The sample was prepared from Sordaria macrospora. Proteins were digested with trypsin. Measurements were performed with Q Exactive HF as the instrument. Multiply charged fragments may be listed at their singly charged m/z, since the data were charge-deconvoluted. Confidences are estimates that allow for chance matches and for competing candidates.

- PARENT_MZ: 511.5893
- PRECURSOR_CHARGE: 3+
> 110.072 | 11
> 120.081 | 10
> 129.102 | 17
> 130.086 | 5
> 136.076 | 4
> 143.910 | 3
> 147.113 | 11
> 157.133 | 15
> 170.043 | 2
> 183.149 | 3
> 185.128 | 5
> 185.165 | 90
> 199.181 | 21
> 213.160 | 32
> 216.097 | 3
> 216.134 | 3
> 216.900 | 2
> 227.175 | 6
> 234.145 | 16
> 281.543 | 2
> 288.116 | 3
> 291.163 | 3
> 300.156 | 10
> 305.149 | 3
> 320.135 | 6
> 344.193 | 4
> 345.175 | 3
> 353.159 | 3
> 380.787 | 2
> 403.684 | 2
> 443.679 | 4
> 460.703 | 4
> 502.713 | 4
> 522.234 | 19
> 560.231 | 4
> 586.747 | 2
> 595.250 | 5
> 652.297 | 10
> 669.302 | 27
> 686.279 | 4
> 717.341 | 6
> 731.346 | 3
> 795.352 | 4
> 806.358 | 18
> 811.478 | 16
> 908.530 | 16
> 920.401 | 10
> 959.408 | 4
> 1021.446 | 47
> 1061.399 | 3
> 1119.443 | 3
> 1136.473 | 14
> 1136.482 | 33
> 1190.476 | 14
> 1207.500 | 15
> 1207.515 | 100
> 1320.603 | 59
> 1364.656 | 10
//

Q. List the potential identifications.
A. VLIADTNHFC[+57.0215]QSK [0.99]

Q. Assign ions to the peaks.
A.
y(10) 1207.52
a(2) 185.17
y(11) 1320.60
y(8) 1021.45
y(9) 1136.48
b(2) 213.16
y(5) 669.30
int. LI-CO 199.18
y(4) 522.23
y(6) 806.36
y(1)-H2O 129.10
y(2) 234.15
int. IA-CO 157.13
y(10)-NH3 1190.48
y(1) 147.11
imm(H) 110.07
y(11)-NH3++ 652.30
y(7) 920.40
imm(F) 120.08
int. IAD 300.16
y(12)++ 717.34
int. LI 227.18
y(10)-H2O++ 595.25
int. IA 185.13
y(1)-NH3 130.09
y(8)-NH3++ 502.71
y(7)++ 460.70
y(3)-H2O 344.19
y(9)-NH3++ 560.23
y(3)-NH3 345.18
int. ADT 288.12
int. TNH 353.16
y(9)-NH3 1119.44
int. TN 216.10
y(2)-H2O 216.13
y(6)++ 403.68

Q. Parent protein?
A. alpha-amylase (SMACR_03618, A0A8S9A1M9), residues 410 to 422.